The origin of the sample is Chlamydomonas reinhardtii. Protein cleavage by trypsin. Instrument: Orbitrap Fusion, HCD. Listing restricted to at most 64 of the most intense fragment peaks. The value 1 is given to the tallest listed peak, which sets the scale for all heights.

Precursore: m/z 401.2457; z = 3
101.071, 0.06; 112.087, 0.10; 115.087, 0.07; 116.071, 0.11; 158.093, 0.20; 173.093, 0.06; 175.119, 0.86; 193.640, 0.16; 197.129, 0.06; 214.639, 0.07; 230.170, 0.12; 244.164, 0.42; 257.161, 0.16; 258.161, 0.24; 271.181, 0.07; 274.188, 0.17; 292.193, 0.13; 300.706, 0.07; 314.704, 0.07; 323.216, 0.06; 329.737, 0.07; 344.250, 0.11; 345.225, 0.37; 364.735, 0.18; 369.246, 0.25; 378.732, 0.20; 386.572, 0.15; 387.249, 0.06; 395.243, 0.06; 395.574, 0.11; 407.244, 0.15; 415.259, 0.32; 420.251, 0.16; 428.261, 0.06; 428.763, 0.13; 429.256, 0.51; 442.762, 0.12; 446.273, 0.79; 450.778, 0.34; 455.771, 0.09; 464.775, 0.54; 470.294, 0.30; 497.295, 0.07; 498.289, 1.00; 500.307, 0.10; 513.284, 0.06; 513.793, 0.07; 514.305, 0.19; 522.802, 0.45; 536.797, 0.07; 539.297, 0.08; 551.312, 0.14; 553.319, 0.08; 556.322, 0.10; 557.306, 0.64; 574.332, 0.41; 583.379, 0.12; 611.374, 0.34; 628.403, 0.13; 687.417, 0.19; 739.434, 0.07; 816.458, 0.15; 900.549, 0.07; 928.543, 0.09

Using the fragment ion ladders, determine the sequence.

Precursor: m/z 401.2457; charge: 3+; neutral mass: 1200.715 Da.

The y-ion series, read from the C-terminus, with a start of 19.018 (water plus a proton):
y1 175.119: +156.101 = R
y2 274.188: +99.069 = V
y3 345.225: +71.037 = A
y4 446.273: +101.048 = T
y5 574.332: +128.059 = Q
y6 687.417: +113.085 = L/I
y7 816.458: +129.041 = E
Last y ion to whole peptide (MH+): 385.26 = R with the terminal +229.16

b ions read from the N-terminal end; the starting point is a proton (1.007):
b? 628.403: +627.396 = an open gap
b? 928.543: +300.140 = perhaps H + Y, or N + W (order unknown)
End of the b ladder to MH+ - H2O: 255.17 = perhaps R + V (order unknown)

Calculated mass 1200.714 Da; matched peptide [+229.1629]-REIQTAVR. The steps do not tell L from I, so the letters chosen there are not shown by the ladders.

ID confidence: 99%
Assignments:
ion	m/z
y1	175.119
y2	274.188
y3	345.225
y4	446.273
y5	574.332
y6	687.417
y7	816.458
b1++	193.640
b2++	258.161
b3	628.403
b3++	314.704
b4++	378.732
b5++	429.256
b6	928.543
b6++	464.775
b7++	514.305
y1-NH3	158.093
y2-NH3	257.161
y4-H2O	428.261
y5-H2O	556.322
y5-NH3	557.306
b2-NH3	498.289
b3-NH3	611.374
b4-NH3	739.434
b5-H2O++	420.251
b6-H2O++	455.771
a6	900.549
p-H2O+++	395.243
p-NH3+++	395.574
internal TA	173.093
imm(Q)	101.071
imm(R-NH3)	112.087
intact tag	230.170